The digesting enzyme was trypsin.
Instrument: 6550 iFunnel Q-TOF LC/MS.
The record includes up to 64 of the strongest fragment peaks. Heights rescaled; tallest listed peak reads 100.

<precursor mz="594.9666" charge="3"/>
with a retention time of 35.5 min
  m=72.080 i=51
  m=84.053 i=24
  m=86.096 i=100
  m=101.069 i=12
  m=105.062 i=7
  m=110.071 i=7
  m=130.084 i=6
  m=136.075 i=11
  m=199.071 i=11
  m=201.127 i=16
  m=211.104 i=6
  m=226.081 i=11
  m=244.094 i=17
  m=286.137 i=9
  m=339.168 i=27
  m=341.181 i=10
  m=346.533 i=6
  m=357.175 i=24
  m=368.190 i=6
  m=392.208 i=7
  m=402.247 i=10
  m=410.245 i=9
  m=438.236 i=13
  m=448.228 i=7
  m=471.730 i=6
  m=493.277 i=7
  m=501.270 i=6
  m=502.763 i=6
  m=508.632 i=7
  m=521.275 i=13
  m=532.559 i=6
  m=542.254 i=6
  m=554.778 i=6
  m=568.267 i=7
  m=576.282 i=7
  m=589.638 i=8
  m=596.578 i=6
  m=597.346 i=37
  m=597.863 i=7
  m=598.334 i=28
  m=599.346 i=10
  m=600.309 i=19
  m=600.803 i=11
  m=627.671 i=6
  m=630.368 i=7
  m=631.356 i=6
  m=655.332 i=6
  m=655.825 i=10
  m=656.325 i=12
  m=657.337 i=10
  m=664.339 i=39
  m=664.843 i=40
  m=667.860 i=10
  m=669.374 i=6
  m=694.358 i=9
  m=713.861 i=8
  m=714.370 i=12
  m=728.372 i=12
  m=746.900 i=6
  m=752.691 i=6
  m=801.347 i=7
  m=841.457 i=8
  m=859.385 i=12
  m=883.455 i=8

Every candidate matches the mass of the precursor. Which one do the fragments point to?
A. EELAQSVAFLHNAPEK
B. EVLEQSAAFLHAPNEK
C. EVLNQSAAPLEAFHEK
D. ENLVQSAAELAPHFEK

Candidate D, ENLVQSAAELAPHFEK.

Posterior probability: 0.99
Peak annotations: imm(V) (72.080); imm(L/I) (86.096); imm(H) (110.071); b2-H2O (226.081); b2 (244.094); b3-H2O (339.168); b3 (357.175); b4-H2O (438.236); y9²⁺ (521.275); y11²⁺ (600.309); y12-H2O²⁺ (655.332); y12-NH3²⁺ (655.825); y12-NH3²⁺ 13C (656.325); y5 (657.337); y12²⁺ (664.339); y12²⁺ 13C (664.843); y13²⁺ (713.861); y6 (728.372); y7 (841.457)